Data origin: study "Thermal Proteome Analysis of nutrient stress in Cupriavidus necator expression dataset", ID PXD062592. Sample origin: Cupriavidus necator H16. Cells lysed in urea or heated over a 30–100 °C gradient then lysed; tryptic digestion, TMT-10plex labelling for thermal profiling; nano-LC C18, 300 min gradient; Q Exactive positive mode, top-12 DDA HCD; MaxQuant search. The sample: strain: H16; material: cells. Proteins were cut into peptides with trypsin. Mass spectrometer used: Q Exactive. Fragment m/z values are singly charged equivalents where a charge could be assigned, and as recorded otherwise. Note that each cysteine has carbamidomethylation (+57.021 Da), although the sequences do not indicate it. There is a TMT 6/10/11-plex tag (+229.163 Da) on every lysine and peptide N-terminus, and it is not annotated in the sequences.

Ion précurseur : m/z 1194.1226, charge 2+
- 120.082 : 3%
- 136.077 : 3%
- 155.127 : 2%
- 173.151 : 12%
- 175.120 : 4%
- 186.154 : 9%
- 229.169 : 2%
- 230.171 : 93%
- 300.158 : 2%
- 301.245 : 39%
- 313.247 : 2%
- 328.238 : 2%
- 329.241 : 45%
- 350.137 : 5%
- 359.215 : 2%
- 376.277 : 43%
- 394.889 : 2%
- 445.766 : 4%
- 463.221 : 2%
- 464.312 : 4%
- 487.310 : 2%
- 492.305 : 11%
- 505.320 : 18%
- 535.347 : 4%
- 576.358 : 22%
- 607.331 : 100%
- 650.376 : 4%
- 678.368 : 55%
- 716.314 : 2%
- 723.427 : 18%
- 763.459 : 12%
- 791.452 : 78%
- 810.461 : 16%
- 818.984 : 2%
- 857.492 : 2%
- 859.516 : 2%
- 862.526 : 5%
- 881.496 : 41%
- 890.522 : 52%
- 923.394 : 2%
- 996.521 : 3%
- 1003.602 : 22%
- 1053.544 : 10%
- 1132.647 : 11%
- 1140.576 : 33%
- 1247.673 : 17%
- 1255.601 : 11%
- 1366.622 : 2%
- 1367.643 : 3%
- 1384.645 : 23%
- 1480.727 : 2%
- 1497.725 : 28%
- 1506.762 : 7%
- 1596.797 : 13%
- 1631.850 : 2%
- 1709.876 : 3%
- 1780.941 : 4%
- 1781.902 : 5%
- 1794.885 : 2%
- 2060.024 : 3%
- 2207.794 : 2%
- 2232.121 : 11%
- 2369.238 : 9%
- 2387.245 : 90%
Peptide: VYDALVLEDSGDASFAEK
Est. probability: 99%
Modifications: only the fixed ones
Error: -0.1 ppm
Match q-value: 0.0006
Source protein: ATP synthase subunit beta (atpD, Q0K5M7)
Residues the ladder does not order: none
Identified fragments: 376.28 y(1)+ +K, 505.32 y(2)+ +E, 576.36 y(3)+ +A, 723.43 y(4)+ +F, 810.46 y(5)+ +S, 881.50 y(6)+ +A, 996.52 y(7)+ +D, 1053.54 y(8)+ +G, 1140.58 y(9)+ +S, 1255.60 y(10)+ +D, 1384.65 y(11)+ +E, 1497.73 y(12)+ +L, 1596.80 y(13)+ +V, 1709.88 y(14)+ +L, 1780.94 y(15)+ +A, 329.24 b(1)+ +V, 492.31 b(2)+ +Y, 607.33 b(3)+ +D, 678.37 b(4)+ +A, 791.45 b(5)+ +L, 890.52 b(6)+ +V, 1003.60 b(7)+ +L, 1132.65 b(8)+ +E, 1247.67 b(9)+ +D, 1506.76 b(12)+ +SGD, 487.31 y(2)-H2O+, 1366.62 y(11)-H2O+, 301.25 a(1)+, 464.31 a(2)+, 650.38 a(4)+, 763.46 a(5)+, 862.53 a(6)+, 2387.25 precursor+, 300.16 int. DAL, 350.14 int. YDA, 463.22 int. YDAL, 120.08 F immonium, 136.08 Y immonium, 230.17 tag ion